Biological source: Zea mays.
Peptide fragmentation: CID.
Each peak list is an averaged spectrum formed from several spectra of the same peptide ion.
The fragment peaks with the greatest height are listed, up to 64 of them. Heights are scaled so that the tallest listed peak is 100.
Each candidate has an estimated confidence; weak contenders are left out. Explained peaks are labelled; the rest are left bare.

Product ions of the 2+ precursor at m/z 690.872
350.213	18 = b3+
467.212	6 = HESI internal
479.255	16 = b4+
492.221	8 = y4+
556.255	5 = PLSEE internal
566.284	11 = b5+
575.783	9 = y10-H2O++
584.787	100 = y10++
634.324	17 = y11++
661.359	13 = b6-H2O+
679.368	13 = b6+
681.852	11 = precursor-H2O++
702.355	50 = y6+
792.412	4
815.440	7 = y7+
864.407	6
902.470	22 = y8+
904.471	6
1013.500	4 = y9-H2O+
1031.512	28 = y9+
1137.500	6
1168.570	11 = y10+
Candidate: IVHESIPLSEEK
Confidence: 99%
Close rivals: nothing close
Mods: none
Molecular formula: C61H101N15O21
Bond coverage: 7 of 11
Order not shown by the fragments: P7-L8, S9-K12